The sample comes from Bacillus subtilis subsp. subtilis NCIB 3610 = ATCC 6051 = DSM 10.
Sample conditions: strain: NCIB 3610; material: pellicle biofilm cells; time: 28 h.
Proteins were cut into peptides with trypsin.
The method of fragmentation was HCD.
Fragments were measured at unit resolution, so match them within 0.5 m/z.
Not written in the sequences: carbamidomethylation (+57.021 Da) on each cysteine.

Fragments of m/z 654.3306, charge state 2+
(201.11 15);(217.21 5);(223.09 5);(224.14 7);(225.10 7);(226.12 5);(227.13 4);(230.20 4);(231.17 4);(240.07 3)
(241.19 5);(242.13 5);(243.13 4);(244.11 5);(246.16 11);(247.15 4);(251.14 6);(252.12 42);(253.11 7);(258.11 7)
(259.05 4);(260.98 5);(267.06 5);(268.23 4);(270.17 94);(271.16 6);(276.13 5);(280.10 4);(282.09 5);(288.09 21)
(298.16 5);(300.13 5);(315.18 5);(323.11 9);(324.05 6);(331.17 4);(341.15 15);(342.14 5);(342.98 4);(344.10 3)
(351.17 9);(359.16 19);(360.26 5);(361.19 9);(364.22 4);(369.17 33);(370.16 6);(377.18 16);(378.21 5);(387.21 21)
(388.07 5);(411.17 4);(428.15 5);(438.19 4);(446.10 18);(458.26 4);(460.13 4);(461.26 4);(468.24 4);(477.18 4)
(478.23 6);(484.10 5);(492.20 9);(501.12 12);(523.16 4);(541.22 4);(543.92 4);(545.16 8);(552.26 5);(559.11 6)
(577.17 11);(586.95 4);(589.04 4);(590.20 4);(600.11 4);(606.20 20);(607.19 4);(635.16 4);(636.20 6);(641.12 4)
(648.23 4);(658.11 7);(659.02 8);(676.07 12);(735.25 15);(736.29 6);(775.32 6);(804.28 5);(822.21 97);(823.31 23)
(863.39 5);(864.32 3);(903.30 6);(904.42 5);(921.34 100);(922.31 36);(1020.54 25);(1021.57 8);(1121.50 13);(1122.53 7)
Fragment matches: 246.16 y2 | 270.17 b3-H2O | 288.09 b3 | 359.16 a4 or y3-H2O | 369.17 b4-H2O | 377.18 y3 | 378.21 y3 13C | 387.21 b4 | 388.07 b4 13C | 458.26 a5 | 468.24 b5-H2O | 492.20 y4 | 606.20 y5 | 607.19 y5 13C | 735.25 y6 | 736.29 y6 13C | 804.28 y7-H2O | 822.21 y7 | 823.31 y7 13C | 921.34 y8 | 922.31 y8 13C | 1020.54 y9 | 1021.57 y9 13C | 1121.50 y10 | 1122.53 y10 13C
Top candidate: VSTVVSENDMVK (firm)
Precursor mass error: +2.1 ppm | Explained intensity: 56% | Backbone bonds with an ion: 9 of 11 | Order taken from the database: V1-S2, V11-K12